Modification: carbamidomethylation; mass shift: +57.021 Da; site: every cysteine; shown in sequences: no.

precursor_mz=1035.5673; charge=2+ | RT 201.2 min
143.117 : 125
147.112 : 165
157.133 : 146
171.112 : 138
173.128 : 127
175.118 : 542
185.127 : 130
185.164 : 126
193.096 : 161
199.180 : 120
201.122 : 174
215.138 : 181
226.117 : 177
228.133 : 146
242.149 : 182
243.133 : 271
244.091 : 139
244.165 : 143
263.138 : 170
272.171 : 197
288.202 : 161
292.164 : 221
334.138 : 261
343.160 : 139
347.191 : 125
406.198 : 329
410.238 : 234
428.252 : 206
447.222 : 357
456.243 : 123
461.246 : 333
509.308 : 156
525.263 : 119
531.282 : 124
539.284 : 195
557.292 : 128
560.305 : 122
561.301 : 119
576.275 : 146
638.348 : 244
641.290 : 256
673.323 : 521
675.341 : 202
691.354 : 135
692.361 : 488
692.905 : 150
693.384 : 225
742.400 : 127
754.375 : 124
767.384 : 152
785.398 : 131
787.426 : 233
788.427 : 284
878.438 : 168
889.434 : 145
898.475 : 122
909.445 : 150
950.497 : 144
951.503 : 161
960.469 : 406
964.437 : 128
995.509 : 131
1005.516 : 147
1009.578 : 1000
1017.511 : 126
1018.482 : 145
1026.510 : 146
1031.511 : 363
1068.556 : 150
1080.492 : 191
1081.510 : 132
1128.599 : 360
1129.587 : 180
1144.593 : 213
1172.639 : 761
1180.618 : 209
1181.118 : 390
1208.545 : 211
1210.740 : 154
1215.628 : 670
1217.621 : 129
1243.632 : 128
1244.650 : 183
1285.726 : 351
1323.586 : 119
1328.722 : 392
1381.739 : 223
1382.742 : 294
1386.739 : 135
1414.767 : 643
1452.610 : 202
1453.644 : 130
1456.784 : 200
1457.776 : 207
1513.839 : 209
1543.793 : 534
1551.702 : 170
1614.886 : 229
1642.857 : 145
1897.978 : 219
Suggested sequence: TVGGLVSQLSGGQVQELELR
Match confidence: 99%
Elemental formula: C88H152N26O31
Cleavages seen: 10 of 19
Observed mass: 2069.120 Da
Cleavage: one end was not made by the enzyme
Order not fixed by the main ion series: T1-V2, G3-L5, G11-V14, Q15-E18
Assigned peaks:
mz,ion
173.13,a2+
175.12,y1+
201.12,b2+
288.20,y2+
410.24,b5-H2O+
428.25,b5+
509.31,b6-H2O+
742.40,b8+
787.43,y6+
898.48,y17-NH3++
1128.60,y10+
1215.63,y11+
1328.72,y12+
1456.78,y13+
1457.78,y13+ isotope
1543.79,y14+
1642.86,y15+

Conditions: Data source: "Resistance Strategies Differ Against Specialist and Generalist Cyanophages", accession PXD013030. Sample details: organism: Synechococcus; treatment: cyanophage infection. The peptides come from proteins digested with trypsin. Acquisition: HCD on Q Exactive.